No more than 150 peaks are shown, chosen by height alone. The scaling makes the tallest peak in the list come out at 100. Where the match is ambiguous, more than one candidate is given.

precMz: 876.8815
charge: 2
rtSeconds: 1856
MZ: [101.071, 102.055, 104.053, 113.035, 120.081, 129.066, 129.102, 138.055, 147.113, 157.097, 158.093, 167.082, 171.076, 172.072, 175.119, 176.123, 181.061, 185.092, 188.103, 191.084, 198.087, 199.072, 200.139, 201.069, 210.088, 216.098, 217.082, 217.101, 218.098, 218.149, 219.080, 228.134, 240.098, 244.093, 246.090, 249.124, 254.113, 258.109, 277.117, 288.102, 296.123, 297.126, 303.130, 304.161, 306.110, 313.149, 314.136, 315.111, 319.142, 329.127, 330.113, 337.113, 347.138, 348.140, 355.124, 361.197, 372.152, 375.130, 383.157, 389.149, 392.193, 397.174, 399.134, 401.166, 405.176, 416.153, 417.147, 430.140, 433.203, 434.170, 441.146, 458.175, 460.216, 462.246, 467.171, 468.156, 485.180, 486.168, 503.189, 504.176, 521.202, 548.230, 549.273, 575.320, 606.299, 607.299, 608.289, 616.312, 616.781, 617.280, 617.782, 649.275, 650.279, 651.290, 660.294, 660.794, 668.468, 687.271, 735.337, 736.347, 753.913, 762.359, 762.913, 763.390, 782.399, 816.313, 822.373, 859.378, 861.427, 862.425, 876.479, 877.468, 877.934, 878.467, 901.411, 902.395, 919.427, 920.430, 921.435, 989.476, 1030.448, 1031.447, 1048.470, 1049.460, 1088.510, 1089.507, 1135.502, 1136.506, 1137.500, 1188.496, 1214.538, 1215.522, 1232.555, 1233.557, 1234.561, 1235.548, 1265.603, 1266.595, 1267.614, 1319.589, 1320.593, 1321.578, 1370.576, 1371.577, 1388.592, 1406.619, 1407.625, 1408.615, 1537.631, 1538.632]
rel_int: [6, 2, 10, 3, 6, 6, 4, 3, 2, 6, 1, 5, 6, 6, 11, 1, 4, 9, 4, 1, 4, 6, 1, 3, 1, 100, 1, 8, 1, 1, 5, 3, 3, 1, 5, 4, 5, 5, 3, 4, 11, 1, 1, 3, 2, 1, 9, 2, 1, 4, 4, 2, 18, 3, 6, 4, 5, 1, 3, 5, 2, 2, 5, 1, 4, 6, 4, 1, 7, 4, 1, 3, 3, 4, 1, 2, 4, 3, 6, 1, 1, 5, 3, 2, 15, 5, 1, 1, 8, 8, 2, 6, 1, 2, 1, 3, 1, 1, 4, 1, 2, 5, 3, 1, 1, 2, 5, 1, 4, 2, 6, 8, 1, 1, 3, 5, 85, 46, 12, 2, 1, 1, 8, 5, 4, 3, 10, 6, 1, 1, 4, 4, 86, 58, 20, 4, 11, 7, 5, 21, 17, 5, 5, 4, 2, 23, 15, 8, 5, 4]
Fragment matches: {"102.055": "imm. E", "104.053": "imm. M", "157.097": "internal SP-28", "158.093": "y1-17", "167.082": "internal SP-18", "175.119": "y1", "176.123": "y1 M+1", "185.092": "internal SP", "188.103": "a2", "191.084": "internal MS-28", "198.087": "b2-18", "199.072": "b2-17", "201.069": "internal MS-18", "216.098": "b2", "217.082": "internal SE", "217.101": "b2 M+1", "219.080": "internal MS", "246.090": "internal NM", "288.102": "internal MSS-18", "296.123": "internal PSE-18", "297.126": "internal PSE-18 M+1", "306.110": "internal MSS", "314.136": "internal PSE", "319.142": "a3", "329.127": "b3-18", "330.113": "b3-17", "347.138": "b3", "348.140": "b3 M+1", "361.197": "y2", "401.166": "internal SPSE", "417.147": "b4-17", "434.170": "b4", "460.216": "y8(2+)", "462.246": "y3", "503.189": "b5-18", "504.176": "b5-17", "521.202": "b5", "549.273": "y4", "606.299": "y5", "607.299": "y5 M+1", "616.781": "y11(2+)", "617.280": "y11(2+) M+1", "617.782": "y11(2+) M+2", "651.290": "y12-18(2+)", "660.294": "y12(2+)", "687.271": "b7-18", "735.337": "y6", "736.347": "y6 M+1", "816.313": "b8-18", "822.373": "y7", "901.411": "y8-18", "902.395": "y8-17", "919.427": "y8", "920.430": "y8 M+1", "921.435": "y8 M+2", "1048.470": "y9", "1135.502": "y10", "1136.506": "y10 M+1", "1137.500": "y10 M+2", "1214.538": "y11-18", "1215.522": "y11-17", "1232.555": "y11", "1233.557": "y11 M+1", "1234.561": "y11 M+2", "1319.589": "y12", "1320.593": "y12 M+1", "1406.619": "y13", "1407.625": "y13 M+1"}
Peptide call: TNMSSPSEPSEGSTWR (confidence 99%)
Chemical formula: C71H109N21O29S; Theoretical neutral mass: 1751.7421 Da; Precursor mass error: +3.6 ppm; Intensity explained: 73%; Bonds covered: 14 of 15

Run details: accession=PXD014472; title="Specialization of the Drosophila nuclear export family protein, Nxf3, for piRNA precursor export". The sample derives from Drosophila melanogaster. The study asks how piRNA precursors from dual-strand clusters in Drosophila ovaries are exported from the nucleus, and identifies Bootlegger and Nxf3 as required factors. Nxf3 was immunoprecipitated from wild-type ovaries and its co-purifying proteins were identified by mass spectrometry. Experimental condition: strain: w1118; material: ovary; genotype: wild type (control); time: 3-5 days old; treatment: Nxf3 immunoprecipitation; extract: anti-Nxf3 immunoprecipitate, on-bead trypsin digest. Enzyme: trypsin. Acquisition: HCD on Q Exactive HF.